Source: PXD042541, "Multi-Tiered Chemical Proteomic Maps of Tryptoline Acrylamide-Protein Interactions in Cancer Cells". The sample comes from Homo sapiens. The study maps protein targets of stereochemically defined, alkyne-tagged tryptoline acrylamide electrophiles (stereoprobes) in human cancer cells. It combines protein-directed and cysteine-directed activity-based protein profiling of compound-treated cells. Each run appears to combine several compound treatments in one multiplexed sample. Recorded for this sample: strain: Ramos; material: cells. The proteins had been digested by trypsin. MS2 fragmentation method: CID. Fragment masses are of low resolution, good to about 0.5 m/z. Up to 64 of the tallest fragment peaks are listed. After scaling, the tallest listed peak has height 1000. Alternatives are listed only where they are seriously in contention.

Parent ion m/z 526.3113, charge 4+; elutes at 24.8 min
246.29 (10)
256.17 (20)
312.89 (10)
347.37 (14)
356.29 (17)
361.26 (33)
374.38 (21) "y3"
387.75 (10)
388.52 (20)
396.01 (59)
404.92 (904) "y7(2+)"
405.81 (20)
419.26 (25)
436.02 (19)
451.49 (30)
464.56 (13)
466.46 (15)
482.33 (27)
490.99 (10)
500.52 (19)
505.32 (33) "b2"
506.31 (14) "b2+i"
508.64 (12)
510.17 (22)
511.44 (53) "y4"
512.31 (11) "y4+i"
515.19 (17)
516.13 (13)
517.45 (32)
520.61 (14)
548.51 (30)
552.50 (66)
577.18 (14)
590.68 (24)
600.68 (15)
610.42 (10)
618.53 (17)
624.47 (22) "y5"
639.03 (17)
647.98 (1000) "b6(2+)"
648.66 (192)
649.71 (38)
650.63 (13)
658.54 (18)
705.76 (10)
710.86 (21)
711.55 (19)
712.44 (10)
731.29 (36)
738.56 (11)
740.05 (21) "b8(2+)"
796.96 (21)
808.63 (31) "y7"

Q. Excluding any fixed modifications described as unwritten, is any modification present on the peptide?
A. Yes, it has a TMTpro tag on the N-terminus and a TMTpro tag on K5.

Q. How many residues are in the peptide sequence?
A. The peptide has 13 residues.

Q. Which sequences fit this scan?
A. (+304.21)-SILEK(+304.21)DPSIHQAR (very strong)

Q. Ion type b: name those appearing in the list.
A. b2, b6 and b8.

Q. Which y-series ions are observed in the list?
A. y3, y4, y5 and y7.

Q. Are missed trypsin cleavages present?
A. The enzyme failed to cut after K5, giving a count of 1.